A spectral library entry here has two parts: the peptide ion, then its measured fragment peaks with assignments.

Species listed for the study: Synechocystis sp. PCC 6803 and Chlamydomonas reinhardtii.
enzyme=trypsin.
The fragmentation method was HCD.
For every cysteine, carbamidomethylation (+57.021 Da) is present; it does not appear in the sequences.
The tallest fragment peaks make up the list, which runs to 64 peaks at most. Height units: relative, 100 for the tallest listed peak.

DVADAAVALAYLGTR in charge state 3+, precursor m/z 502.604
136.075 7 Y immonium
181.897 3
187.107 22 a2
215.103 8 b2
223.444 4
226.269 34
226.285 13
242.151 7 int AAV
246.664 18
255.160 7
258.108 8 int ADA
289.692 7
297.687 5
303.170 4
311.196 11
331.715 7
333.189 9 y3
338.707 4
374.242 6
374.744 11
416.769 5
417.272 20
439.779 4
446.274 7 y4
446.738 4
459.297 15
459.730 5
459.798 100
462.553 4
609.336 11 y5
637.415 4
680.371 11 y6
782.930 4
793.457 12 y7
864.496 11 y8
Match confidence: high, 99%

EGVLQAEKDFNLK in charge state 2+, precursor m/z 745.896
129.102 9 y1-H2O
147.112 10 y1
176.113 6
187.071 20 b2
224.437 6
226.242 6
226.264 36
226.281 100
240.134 7
241.982 7
260.196 9 y2
268.128 7 b3-H2O
286.139 21 b3
349.213 6
546.789 9 y9²⁺
565.672 6
764.422 8 y6
893.472 12 y7
964.505 32 y8
1027.791 8
1075.547 16 y9-NH3
1092.564 17 y9
1205.654 10 y10
Match confidence: high, 99%